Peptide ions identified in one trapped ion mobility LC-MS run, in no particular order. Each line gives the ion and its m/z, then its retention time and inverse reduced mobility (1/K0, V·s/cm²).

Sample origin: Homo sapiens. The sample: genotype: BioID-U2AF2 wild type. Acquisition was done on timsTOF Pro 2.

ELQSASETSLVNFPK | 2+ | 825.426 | 67.0 min | 1.109
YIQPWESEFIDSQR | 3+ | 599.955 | 76.5 min | 0.898
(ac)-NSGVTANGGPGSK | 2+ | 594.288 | 31.7 min | 0.942
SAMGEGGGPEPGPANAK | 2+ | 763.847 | 31.9 min | 1.012
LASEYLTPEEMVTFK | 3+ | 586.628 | 81.3 min | 0.841
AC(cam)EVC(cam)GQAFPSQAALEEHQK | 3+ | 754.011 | 52.9 min | 0.999
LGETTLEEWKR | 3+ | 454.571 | 51.7 min | 0.784
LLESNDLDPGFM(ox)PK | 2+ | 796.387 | 65.2 min | 1.064
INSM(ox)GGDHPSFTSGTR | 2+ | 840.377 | 30.2 min | 1.055
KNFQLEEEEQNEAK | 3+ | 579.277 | 35.2 min | 0.864
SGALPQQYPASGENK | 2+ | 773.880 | 37.5 min | 1.028
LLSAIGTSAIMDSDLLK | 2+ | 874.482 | 89.6 min | 1.137
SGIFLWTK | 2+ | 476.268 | 73.4 min | 0.828
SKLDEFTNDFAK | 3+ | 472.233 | 57.2 min | 0.804
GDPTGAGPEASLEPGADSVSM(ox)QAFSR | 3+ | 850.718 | 66.0 min | 1.066
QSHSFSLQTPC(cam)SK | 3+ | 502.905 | 38.4 min | 0.805
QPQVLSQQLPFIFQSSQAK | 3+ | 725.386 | 87.1 min | 0.992
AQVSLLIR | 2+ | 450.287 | 58.0 min | 0.838
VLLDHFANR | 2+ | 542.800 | 47.3 min | 0.925
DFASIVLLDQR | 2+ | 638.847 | 84.5 min | 1.005
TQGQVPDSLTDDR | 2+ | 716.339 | 42.4 min | 1.012
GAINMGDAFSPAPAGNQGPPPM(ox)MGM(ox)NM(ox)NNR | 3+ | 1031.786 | 64.6 min | 1.039
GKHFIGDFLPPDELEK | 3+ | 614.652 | 67.2 min | 0.871
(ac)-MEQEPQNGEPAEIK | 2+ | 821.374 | 55.2 min | 1.079
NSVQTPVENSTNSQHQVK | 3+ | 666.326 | 27.5 min | 0.945
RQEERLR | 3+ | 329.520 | 30.7 min | 0.681
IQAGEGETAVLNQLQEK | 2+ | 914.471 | 64.1 min | 1.141
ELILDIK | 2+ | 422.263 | 64.9 min | 0.808
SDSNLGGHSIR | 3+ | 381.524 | 30.1 min | 0.750
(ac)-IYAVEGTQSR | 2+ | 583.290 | 49.2 min | 0.948
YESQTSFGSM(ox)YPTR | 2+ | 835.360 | 45.5 min | 1.072
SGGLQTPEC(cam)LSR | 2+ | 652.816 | 45.4 min | 0.958
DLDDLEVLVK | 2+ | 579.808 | 82.0 min | 0.899
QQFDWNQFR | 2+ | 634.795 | 64.7 min | 0.946
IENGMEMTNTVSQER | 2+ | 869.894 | 49.1 min | 1.084
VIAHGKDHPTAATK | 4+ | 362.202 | 30.2 min | 0.753
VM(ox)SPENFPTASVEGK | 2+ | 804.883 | 53.8 min | 1.064
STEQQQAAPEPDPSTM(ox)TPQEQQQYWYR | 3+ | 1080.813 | 59.7 min | 1.067
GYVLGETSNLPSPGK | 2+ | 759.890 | 60.1 min | 1.049